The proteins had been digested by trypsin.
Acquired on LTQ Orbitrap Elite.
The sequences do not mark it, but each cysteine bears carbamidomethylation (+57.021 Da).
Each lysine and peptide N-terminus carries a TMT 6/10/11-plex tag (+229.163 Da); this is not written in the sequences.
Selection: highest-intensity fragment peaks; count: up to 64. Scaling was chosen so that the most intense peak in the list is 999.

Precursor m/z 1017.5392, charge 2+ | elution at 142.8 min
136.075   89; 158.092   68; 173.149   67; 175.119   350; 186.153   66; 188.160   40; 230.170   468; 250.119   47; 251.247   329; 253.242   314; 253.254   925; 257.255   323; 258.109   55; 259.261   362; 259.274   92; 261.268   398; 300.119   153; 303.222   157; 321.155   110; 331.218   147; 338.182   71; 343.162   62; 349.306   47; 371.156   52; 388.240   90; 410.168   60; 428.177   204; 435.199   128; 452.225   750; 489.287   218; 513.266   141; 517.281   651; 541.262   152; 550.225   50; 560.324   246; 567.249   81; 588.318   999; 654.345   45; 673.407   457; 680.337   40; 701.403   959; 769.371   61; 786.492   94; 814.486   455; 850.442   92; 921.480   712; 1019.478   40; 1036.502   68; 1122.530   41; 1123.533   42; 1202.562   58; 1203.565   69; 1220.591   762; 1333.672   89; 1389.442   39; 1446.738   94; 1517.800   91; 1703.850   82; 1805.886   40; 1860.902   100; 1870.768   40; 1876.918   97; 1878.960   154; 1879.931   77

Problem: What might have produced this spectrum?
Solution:
- TGEALIPSDAGILDNYR	near certain

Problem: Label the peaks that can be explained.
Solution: 136.075 = immonium Y; 158.092 = y1-NH3; 175.119 = y1; 230.170 = tag ion; 258.109 = internal GEA; 300.119 = internal PSD; 303.222 = a1; 321.155 = y2-NH3; 331.218 = b1; 338.182 = y2; 343.162 = internal LDN; 371.156 = internal PSDA; 388.240 = b2; 428.177 = internal PSDAG; 435.199 = y3-NH3; 452.225 = y3; 489.287 = a3; 517.281 = b3; 541.262 = internal PSDAGI; 550.225 = y4-NH3; 560.324 = a4; 567.249 = y4; 588.318 = b4; 673.407 = a5; 680.337 = y5; 701.403 = b5; 786.492 = a6; 814.486 = b6; 850.442 = y7; 921.480 = y8; 1019.478 = y9-NH3; 1036.502 = y9; 1123.533 = y10; 1203.565 = y11-NH3; 1220.591 = y11; 1333.672 = y12; 1517.800 = y14; 1703.850 = y16